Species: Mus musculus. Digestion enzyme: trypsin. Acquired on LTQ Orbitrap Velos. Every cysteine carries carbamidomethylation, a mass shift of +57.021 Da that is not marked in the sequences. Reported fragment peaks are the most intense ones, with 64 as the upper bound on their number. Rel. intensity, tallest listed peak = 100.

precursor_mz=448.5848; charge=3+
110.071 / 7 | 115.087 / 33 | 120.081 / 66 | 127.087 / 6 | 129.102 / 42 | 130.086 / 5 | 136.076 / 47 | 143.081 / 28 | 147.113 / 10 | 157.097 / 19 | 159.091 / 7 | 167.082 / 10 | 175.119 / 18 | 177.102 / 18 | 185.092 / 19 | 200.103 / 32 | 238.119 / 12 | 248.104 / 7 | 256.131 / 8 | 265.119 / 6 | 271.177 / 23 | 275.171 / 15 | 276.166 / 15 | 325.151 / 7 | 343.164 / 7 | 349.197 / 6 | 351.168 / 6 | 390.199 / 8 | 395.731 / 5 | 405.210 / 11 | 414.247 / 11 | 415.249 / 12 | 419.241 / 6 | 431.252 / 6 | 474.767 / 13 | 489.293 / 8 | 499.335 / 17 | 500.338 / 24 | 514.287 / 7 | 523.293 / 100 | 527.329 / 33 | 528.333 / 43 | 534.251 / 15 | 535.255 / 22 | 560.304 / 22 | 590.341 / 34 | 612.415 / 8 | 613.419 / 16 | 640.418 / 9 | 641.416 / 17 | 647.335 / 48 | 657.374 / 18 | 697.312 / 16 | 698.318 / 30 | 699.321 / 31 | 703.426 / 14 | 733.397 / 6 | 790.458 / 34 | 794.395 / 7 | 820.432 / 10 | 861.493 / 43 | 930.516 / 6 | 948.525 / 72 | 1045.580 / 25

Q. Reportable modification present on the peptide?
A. No, nothing to report.

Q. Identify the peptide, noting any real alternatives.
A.
1. AAGVPSASITWRK - high

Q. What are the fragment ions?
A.
y1 147.113
y3 489.293
y4 590.341
y5 703.426
y6 790.458
y6^2 395.731
y7 861.493
y7^2 431.252
y8 948.525
y8^2 474.767
y9 1045.580
y9^2 523.293
b2 143.081
b3 200.103
y1-H2O 129.102
y1-NH3 130.086
y8-H2O 930.516
y9-H2O^2 514.287
a2 115.087
internal-PSA-H2O 238.119
internal-PSA 256.131
internal-PSAS 343.164
imm. W 159.091

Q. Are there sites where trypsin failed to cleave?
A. Missed cleavages: 1; C-terminal to R12.

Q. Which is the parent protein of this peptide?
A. Basement membrane-specific heparan sulfate proteoglycan core protein (Hspg2, Q05793), residues 1978 to 1990.

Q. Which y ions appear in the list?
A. y1, y3, y4, y5, y6, y7, y8 and y9.

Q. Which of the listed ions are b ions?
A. b2 and b3.